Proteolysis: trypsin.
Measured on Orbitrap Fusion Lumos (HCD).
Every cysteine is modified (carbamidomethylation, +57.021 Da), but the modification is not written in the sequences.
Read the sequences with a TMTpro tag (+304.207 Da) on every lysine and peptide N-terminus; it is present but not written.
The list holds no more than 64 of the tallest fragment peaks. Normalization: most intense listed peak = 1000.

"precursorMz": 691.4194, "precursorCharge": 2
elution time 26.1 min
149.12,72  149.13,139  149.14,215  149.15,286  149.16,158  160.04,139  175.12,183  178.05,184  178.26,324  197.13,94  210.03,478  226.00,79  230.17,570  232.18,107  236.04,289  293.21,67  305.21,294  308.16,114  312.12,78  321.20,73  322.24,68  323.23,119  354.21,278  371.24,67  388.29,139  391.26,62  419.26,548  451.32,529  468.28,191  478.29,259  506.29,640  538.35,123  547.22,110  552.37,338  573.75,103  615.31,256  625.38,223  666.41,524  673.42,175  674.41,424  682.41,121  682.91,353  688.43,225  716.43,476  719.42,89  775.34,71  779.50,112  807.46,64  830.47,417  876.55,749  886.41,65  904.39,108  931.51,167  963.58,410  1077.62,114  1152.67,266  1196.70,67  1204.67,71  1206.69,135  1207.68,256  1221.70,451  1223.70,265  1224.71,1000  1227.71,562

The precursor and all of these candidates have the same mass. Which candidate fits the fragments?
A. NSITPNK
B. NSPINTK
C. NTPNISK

Answer B: NSPINTK.

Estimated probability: 99%
Fragment assignments:
| m/z | ion |
|---|---|
| 305.21 | whole tag |
| 391.26 | a1 |
| 419.26 | b1 |
| 451.32 | y1 |
| 478.29 | a2 |
| 506.29 | b2 |
| 552.37 | y2 |
| 666.41 | y3 |
| 682.41 | p-H2O(2+) |
| 682.91 | p-NH3(2+) |
| 688.43 | a4 |
| 716.43 | b4 |
| 779.50 | y4 |
| 830.47 | b5 |
| 876.55 | y5 |
| 931.51 | b6 |
| 963.58 | y6 |